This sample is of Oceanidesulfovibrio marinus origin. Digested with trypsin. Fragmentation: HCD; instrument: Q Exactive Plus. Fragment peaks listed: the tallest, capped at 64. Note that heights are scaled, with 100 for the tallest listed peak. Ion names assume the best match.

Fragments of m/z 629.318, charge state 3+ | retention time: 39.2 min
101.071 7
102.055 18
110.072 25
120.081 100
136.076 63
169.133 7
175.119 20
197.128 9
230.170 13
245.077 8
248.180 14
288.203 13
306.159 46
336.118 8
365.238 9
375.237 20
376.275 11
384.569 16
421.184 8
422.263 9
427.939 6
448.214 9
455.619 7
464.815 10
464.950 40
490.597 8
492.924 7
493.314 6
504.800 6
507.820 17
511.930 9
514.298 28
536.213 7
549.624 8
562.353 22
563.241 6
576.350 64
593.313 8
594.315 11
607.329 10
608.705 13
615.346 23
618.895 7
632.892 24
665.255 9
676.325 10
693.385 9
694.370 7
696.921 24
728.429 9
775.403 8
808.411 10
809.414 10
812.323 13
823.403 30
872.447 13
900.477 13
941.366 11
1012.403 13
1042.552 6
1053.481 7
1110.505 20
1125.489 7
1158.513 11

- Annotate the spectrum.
  102.055: Imm-E, 120.081: Imm-F, 136.076: Imm-Y, 175.119: y(1), 230.170: intact tag, 288.203: y(2), 336.118: internal-YGD, 514.298: y(4), 607.329: b(3), 615.346: y(5), 728.429: y(6), 823.403: b(5), 900.477: y(8), 1158.513: b(8)

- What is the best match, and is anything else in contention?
  #1 (+229.16)-TFESEYGDITPELR [0.99]

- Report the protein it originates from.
  Autotransporter domain-containing protein (E8L03_19150, A0ABX6NLI6), residues 1224 to 1237 (shared; other genes: 5).

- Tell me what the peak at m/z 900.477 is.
  m/z: 900.477 | Ion: y(8) | Description: the last 8 residues (GDITPELR), charge 1+

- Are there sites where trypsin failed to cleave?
  Missed sites: 0.

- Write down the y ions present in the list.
  y1, y2, y4, y5, y6 and y8.